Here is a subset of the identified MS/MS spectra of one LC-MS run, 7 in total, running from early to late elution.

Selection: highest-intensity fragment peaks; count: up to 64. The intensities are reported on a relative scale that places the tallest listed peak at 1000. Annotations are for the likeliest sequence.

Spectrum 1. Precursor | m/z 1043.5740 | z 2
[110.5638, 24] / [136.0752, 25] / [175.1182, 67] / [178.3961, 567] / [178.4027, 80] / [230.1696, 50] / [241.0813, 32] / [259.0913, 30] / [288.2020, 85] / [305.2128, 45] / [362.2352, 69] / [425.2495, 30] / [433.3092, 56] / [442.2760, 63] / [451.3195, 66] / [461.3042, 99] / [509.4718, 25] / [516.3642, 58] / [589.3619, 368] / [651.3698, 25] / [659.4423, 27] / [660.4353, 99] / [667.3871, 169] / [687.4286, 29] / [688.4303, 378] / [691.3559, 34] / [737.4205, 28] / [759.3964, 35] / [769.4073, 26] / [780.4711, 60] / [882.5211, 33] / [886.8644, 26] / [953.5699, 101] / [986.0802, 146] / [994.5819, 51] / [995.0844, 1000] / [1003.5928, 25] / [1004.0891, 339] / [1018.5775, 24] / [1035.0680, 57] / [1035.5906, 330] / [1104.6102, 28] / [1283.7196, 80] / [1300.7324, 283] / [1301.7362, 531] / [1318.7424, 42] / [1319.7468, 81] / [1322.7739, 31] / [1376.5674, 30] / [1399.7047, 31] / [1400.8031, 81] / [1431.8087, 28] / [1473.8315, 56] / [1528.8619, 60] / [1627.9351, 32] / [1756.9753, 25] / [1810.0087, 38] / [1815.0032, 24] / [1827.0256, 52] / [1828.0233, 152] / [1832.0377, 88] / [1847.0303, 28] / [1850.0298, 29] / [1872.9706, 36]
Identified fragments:
y1 +R	175.12
y4 +PVA	442.28
y6 +PQ	667.39
y7 +I	780.47
y10 +PGT	1035.59
b1 +[TMTpro]-G	362.24
b2 +V	461.30
b3 +Q	589.36
b4 +V	688.43
y4-NH3	425.25
y11-H3PO4	1104.61
y13-H3PO4	1300.73
b7-H3PO4	953.57
a2	433.31
a4	660.44
precursor-H3PO4(2+)	994.58
cleaved tag	305.21
Assignment: [TMTpro]-GVQVPVS[Phospho]PGTIPQPVAR (99%)
Formula: C84[13C]7H154N23[15N]2O28P
Backbone bonds with an ion: 9 of 16
Protein match: Protein Jade-1 (JADE1, Q6IE81)

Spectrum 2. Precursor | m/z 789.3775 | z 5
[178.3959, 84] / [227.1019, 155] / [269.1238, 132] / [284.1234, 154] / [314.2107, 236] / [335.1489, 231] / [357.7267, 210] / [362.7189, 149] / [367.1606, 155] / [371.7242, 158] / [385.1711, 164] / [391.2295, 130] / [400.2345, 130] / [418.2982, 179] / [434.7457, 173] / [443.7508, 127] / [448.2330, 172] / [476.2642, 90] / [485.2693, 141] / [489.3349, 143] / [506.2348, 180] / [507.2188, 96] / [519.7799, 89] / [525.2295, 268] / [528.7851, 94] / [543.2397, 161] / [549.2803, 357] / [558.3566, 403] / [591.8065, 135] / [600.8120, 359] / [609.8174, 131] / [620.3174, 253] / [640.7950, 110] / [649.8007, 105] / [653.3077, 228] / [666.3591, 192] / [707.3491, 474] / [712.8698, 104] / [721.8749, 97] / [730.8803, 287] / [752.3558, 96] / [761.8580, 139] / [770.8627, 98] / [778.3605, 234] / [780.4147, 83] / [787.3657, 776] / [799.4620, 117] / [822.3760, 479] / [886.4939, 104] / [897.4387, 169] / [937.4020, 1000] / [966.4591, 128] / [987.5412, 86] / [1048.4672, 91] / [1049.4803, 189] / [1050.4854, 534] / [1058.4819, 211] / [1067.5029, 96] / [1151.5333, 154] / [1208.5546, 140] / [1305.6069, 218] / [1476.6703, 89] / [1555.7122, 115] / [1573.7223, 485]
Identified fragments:
y2 +C[Carbamidomethyl]R	335.15
y3 +I	448.23
y4 +T	549.28
y5 +A	620.32
y6 +S	707.35
y7 +D	822.38
y8 +D	937.40
y9 +L	1050.49
y10 +T	1151.53
y11 +G	1208.55
y12 +P	1305.61
y12(2+)	653.31
y15 +GGG	1476.67
y16 +P	1573.72
y16(2+)	787.37
y22(2+)	1058.48
b1 +[TMTpro]-L	418.30
b2 +A	489.33
b6	897.44
y16-H2O	1555.71
y16-H2O(2+)	778.36
y22-H2O(2+)	1049.48
b3-H3PO4	558.36
b6-H3PO4	799.46
b7-H3PO4	886.49
b7-H2O	966.46
b8-H3PO4	987.54
b8-H2O	1067.50
int(PE)	227.10
int(PGGG)	269.12
int(PEG)	284.12
int(PEGT)	385.17
int(PEGTSA)	543.24
Assignment: [TMTpro]-LAS[Phospho]PSGSTSSGLEVVAPEGTSAPGGGPGTLDDSATIC[Carbamidomethyl]R (99%)
Formula: C154[13C]7H266N43[15N]2O65PS
Backbone bonds with an ion: 17 of 37
Protein match: Transcription intermediary factor 1-beta (TRIM28, Q13263)

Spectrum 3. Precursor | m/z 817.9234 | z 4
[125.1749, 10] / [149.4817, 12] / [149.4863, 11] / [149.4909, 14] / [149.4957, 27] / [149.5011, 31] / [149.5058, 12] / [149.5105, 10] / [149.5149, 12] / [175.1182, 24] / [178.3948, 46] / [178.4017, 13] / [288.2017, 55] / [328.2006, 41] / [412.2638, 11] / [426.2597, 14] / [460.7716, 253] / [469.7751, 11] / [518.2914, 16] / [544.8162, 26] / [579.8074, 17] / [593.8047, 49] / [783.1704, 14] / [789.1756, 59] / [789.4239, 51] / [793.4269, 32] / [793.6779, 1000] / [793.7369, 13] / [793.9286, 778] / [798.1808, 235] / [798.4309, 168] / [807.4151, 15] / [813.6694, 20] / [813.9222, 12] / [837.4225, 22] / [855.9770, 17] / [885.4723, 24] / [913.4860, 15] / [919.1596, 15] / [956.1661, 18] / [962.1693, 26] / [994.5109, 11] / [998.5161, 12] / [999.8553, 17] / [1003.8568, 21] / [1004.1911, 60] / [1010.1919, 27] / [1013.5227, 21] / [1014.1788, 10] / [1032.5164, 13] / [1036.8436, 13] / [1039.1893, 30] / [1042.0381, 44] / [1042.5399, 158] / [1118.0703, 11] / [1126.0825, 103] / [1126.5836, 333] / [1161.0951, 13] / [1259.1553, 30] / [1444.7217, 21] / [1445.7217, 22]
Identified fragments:
y1 +R	175.12
y2 +L	288.20
y4 +TE	518.29
y11	1444.72
y18(2+)	1042.04
y20(2+) +PA	1126.08
b3(2+) +[TMTpro]-GHR	328.20
b5(2+) +PV	426.26
b8(2+) +S[Phospho]PA	593.80
b6-H3PO4(2+)	460.77
b8-H3PO4(2+)	544.82
b17-H2O(2+)	1032.52
precursor-H3PO4(4+)	793.43
precursor-NH3(4+)	813.67
precursor-NH3(4+) isotope	813.92
y11 isotope	1445.72
Assignment: [TMTpro]-GHRPVS[Phospho]PAPGASGLRPC[Carbamidomethyl]LWQLETELR (90%)
Formula: C134[13C]7H228N41[15N]2O42PS
Backbone bonds with an ion: 8 of 25
Protein match: Zinc finger protein Rlf (RLF, Q13129)

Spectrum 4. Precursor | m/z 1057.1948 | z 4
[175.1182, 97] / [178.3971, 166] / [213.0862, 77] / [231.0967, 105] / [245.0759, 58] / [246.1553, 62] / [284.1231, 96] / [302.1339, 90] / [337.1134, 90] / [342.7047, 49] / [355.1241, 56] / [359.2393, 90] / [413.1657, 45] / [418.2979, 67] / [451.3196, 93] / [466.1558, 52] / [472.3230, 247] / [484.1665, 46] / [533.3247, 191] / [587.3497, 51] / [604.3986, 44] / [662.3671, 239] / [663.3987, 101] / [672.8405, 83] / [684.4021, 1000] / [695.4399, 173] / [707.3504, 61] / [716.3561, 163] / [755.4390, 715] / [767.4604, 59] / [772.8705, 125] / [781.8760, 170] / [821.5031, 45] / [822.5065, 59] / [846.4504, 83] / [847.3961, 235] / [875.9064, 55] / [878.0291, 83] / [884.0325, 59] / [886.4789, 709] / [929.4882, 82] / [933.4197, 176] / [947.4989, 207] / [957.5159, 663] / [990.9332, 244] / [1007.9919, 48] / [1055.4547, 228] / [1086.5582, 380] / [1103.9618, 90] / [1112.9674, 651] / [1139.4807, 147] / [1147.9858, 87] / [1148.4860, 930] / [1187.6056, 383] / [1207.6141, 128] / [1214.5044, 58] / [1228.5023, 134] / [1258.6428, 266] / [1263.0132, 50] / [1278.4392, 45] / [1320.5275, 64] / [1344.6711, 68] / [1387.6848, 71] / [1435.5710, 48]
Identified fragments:
y1 +R	175.12
y2 +A	246.16
y3 +L	359.24
y4 +I	472.32
y5 +D	587.35
y6 +P	684.40
y6(2+)	342.70
y7 +A	755.44
y8 +M	886.48
y9 +A	957.52
y10 +E	1086.56
y11 +T	1187.61
y12 +A	1258.64
y13 +E	1387.68
b1 +[TMTpro]-I	418.30
b2 +D	533.32
b3 +E	662.37
b5 +PS	846.45
b6 +T	947.50
b8 +PY	1207.61
b9 +H	1344.67
b9(2+)	672.84
b10(2+) +S	716.36
b11(2+) +M	781.88
b12(2+) +M	847.40
b13(2+) +G	875.91
b14(2+) +D	933.42
b15(2+) +D	990.93
b16(2+) +E	1055.45
b17(2+) +D	1112.97
b18(2+) +A	1148.49
b19(2+) +C[Carbamidomethyl]	1228.50
b6-H2O	929.49
b10-H2O(2+)	707.35
b11-H2O(2+)	772.87
b17-H2O(2+)	1103.96
b18-H2O(2+)	1139.48
b20-H3PO4(2+)	1263.01
b21-H3PO4(2+)	1320.53
b23-H3PO4(2+)	1435.57
int(PD)	213.09
int(TE)	231.10
int(DE)	245.08
int(APD)	284.12
int(TEA)	302.13
Assignment: [TMTpro]-IDEPSTPYHSMMGDDEDAC[Carbamidomethyl]S[Phospho]DTEATEAMAPDILAR (85%) / [TMTpro]-IDEPSTPYHSMMGDDEDAC[Carbamidomethyl]SDT[Phospho]EATEAMAPDILAR (15%)
Formula: C164[13C]7H267N42[15N]2O70PS4
Backbone bonds with an ion: 30 of 34
Protein match: Protein phosphatase inhibitor 2 (PPP1R2, P41236)

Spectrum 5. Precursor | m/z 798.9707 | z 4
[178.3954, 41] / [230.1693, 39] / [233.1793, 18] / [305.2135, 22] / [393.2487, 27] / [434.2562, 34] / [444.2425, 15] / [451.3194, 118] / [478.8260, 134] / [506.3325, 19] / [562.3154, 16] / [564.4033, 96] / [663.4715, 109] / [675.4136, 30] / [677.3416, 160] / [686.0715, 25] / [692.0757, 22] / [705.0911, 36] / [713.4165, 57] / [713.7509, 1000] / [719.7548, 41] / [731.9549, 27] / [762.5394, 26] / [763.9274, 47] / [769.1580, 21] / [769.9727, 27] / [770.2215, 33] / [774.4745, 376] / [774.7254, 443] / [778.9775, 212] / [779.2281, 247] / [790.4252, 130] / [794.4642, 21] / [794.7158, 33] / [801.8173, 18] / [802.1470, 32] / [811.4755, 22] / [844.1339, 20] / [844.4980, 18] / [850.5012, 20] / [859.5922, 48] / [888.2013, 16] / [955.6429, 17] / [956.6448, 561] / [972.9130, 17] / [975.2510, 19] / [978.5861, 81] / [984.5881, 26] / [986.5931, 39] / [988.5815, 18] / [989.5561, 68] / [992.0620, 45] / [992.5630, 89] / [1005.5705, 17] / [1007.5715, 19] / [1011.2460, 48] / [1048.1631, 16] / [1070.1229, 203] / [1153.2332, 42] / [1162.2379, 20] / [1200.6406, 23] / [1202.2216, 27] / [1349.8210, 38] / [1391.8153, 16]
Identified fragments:
y1 +K[TMTpro]	451.32
y2 +I	564.40
y3 +V	663.47
y4 +V	762.54
y5 +P	859.59
y6 +P	956.64
y6(2+)	478.83
y16(2+)	1202.22
y16(3+)	801.82
b1 +[TMTpro]-E	434.26
b2 +Q	562.32
b3 +D	677.34
b4 +L	790.43
b8	1200.64
b11(2+) +AVR	763.93
b13(3+) +PK[TMTpro]	686.07
b17(3+)	844.13
y14-H3PO4(2+)	1048.16
y16-H3PO4(2+)	1153.23
b14-H3PO4(2+)	1070.12
precursor-H3PO4(4+)	774.47
precursor-H2O(4+)	794.46
precursor-NH3(4+)	794.72
int(PPVV)	393.25
int(PPVVI)	506.33
cleaved tag	305.21
precursor-H3PO4(4+) isotope	774.73
y16(3+) isotope	802.15
Assignment: [TMTpro]-EQDLPLAEAVRPK[TMTpro]T[Phospho]PPVVIK[TMTpro] (99%)
Formula: C124[13C]21H246N29[15N]6O41P
Backbone bonds with an ion: 13 of 19
Protein match: Synapse-associated protein 1 (SYAP1, Q96A49)

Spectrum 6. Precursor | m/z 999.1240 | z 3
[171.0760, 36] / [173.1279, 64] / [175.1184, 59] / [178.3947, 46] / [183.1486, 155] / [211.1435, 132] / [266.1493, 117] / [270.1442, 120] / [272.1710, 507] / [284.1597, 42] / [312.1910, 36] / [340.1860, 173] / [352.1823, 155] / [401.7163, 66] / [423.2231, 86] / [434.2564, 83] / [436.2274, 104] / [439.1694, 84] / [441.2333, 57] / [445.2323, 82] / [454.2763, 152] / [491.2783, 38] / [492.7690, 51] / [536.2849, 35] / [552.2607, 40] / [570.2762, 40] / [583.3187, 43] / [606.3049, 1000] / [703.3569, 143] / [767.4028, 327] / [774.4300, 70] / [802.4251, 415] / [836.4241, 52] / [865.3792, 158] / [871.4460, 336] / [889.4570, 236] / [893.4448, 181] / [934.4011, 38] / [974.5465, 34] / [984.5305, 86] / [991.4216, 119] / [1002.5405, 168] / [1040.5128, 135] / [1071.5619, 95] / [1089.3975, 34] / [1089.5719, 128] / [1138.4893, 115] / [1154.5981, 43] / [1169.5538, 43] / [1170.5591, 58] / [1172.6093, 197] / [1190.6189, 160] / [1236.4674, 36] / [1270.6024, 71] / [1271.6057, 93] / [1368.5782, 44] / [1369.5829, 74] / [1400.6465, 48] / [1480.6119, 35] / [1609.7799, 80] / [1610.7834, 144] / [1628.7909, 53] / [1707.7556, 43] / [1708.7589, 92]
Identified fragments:
y1 +R	175.12
y2 +P	272.17
y3 +S[Phospho]	439.17
y7	865.38
y9 +GS[Phospho]	1089.40
y10 +F	1236.47
b1 +[TMTpro]-E	434.26
b2 +G	491.28
b3 +D	606.30
b4 +P	703.36
b5 +V	802.43
b6 +S	889.46
b7 +L	1002.54
b8 +S	1089.57
b9 +T	1190.62
y4-H3PO4	454.28
y5-H3PO4	583.32
y7-H3PO4	767.40
y8-H3PO4	934.40
y9-H3PO4	991.42
y10-H3PO4	1138.49
y12-H3PO4	1368.58
y15-H3PO4	1707.76
b6-H2O	871.45
b7-H2O	984.53
b8-H2O	1071.56
b9-H2O	1172.61
a5	774.43
a7	974.55
int(PL-CO)	183.15
int(PL)	211.14
int(PVS-H2O)	266.15
int(PVS)	284.16
int(TPL)	312.19
int(PLE)	340.19
int(TPLE)	441.23
int(PLETE)	570.28
Assignment: [TMTpro]-EGDPVSLSTPLETEFGS[Phospho]PSELS[Phospho]PR (99%)
Formula: C117[13C]7H198N28[15N]2O51P2
Backbone bonds with an ion: 15 of 23
Protein match: Telomerase Cajal body protein 1 (WRAP53, Q9BUR4)

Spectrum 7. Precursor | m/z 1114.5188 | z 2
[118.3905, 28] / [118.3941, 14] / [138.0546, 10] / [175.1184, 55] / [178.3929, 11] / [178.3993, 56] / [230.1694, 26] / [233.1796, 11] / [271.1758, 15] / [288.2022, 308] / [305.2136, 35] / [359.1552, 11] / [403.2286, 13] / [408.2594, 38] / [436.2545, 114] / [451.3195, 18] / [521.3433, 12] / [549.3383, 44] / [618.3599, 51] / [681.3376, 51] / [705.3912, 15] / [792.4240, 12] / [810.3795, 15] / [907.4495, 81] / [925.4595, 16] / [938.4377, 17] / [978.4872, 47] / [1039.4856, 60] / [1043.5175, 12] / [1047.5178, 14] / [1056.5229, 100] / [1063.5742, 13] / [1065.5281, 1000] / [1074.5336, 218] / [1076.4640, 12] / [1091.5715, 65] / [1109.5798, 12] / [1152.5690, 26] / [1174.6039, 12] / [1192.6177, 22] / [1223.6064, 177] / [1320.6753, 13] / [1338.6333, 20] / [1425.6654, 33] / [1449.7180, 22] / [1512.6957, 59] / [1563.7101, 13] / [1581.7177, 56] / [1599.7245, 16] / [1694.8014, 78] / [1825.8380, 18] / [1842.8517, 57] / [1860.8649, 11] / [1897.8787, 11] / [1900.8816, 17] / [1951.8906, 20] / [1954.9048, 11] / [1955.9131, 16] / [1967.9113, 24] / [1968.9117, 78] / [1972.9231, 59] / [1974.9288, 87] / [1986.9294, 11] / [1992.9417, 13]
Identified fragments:
y1 +R	175.12
y2 +L	288.20
y3 +D	403.23
y5 +FM	681.34
y6 +E	810.38
y7 +Q	938.44
y8 +T	1039.49
y9 +I	1152.57
y10 +A	1223.61
y11 +D	1338.63
y12 +S	1425.67
y13 +S	1512.70
b1 +[TMTpro]-M	436.25
b2 +L	549.34
b7	1076.46
y2-NH3	271.18
y14-H3PO4	1581.72
y15-H3PO4	1694.80
b3-H3PO4	618.36
b4-H3PO4	705.39
b5-H3PO4	792.42
b6-H3PO4	907.45
b7-H3PO4	978.49
b8-H3PO4	1091.57
b9-H3PO4	1192.62
b10-H3PO4	1320.68
b11-H3PO4	1449.72
b14-H3PO4	1842.85
a1	408.26
a2	521.34
precursor-H3PO4(2+)	1065.53
int(TQE)	359.16
cleaved tag	305.21
Assignment: [TMTpro]-MLS[Phospho]SSDAITQEFMDLR (98%)
Formula: C85[13C]7H152N21[15N]2O34PS2
Backbone bonds with an ion: 14 of 15
Protein match: Microtubule-actin cross-linking factor 1, isoforms 1/2/3/4/5 (MACF1, Q9UPN3)

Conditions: The sample analysed here came from Homo sapiens. Sample details: extract: phosphopeptide enrichment (Fe-NTA). The digestion used trypsin. MS/MS on Orbitrap Fusion Lumos, fragmentation by HCD.